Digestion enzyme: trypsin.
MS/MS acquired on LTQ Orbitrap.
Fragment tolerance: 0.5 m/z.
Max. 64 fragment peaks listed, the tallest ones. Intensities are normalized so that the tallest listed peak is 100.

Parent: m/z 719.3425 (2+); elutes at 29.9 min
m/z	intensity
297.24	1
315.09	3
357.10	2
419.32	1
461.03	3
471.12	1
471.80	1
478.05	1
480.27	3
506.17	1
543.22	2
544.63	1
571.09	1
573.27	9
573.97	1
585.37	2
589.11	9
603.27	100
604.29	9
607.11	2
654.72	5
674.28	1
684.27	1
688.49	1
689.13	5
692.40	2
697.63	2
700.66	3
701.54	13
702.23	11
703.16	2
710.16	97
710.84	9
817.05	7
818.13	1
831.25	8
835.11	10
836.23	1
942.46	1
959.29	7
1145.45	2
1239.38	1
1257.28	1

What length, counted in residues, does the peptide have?
Number of residues: 12.

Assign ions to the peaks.
b4-H2O+ (461.03), y8++ (480.27), y10++ (573.27), b5-H2O+ (589.11), y5+ (603.27), y5+ iso1 (604.29), y11++ (654.72), b6-H2O+ (702.23), parent-H2O++ (710.16), b7-H2O+ (817.05), y7+ (831.25), b7+ (835.11), b7+ iso1 (836.23), y8+ (959.29), b11-H2O+ (1239.38)

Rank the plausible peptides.
EYGEQIDPSTHR(+6.02) (99%)